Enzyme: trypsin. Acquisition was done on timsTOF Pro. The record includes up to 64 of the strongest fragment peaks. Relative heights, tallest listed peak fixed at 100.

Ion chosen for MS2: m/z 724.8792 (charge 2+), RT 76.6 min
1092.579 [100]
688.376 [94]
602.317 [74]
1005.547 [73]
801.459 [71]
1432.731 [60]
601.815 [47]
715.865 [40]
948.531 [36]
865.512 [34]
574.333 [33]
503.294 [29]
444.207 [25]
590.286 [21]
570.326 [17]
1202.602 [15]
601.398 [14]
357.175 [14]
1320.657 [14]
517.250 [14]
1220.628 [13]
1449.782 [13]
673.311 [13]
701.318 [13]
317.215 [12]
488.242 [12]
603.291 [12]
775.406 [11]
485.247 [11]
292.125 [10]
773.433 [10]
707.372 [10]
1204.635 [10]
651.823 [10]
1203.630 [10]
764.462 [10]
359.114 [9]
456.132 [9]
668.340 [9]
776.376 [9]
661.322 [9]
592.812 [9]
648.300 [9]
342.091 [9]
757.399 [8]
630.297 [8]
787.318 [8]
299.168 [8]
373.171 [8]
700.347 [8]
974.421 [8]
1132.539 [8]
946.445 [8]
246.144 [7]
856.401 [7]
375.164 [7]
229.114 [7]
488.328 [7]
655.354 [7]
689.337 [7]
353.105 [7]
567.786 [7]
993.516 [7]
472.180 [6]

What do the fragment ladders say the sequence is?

Precursor (2+) at m/z 724.8792: neutral mass 1447.744 Da.

y-ion series, C-terminus onward, starting at 19.018 (water plus a proton):
y? 317.215: +298.197 = a gap of unknown composition
y? 503.294: +186.079 = W
y? 574.333: +71.039 = A
y? 688.376: +114.043 = N
y? 801.459: +113.083 = L/I
y? 948.531: +147.072 = F
y? 1005.547: +57.016 = G
y? 1092.579: +87.032 = S
y? 1220.628: +128.049 = Q
The last y ion falls 228.12 short of MH+, which corresponds to maybe D + L/I, or E + V; order not shown

Take a proton (1.007) as the start and read the b series from the N-terminus:
b2 229.114: +228.107 = maybe D + L/I, or E + V, or M + P; order not shown
b3 357.175: +128.061 = Q
b4 444.207: +87.032 = S
b6 648.300: +204.093 = maybe F + G; order not shown
b? 946.445: +298.145 = a gap of unknown composition
b? 1132.539: +186.094 = W
From the last b ion up to MH+ less water: 298.20 = a gap of unknown composition

What the steps support is [gap 228.107]QSGFLNAW[gap 298.197]; they leave the rest open. Read L as L or I.

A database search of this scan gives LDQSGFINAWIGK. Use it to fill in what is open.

228.107 Da is LD, whose residues add up to 228.111.
298.197 Da is IGK, whose residues add up to 298.200.
Peptide mass: 1447.746 Da (calculated).

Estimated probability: 99%
Annotation:
317.22  y3
503.29  y4
574.33  y5
688.38  y6
801.46  y7
948.53  y8
1005.55  y9
1092.58  y10
1220.63  y11
668.34  y12²⁺
229.11  b2
357.18  b3
444.21  b4
648.30  b6
946.45  b9
1132.54  b10
1203.63  y11-NH3
601.82  y11-H2O²⁺
602.32  y11-NH3²⁺
630.30  b6-H2O
715.87  precursor-H2O²⁺
292.13  internal SGF
299.17  internal INA
485.25  internal INAW
1204.64  y11-NH3 13C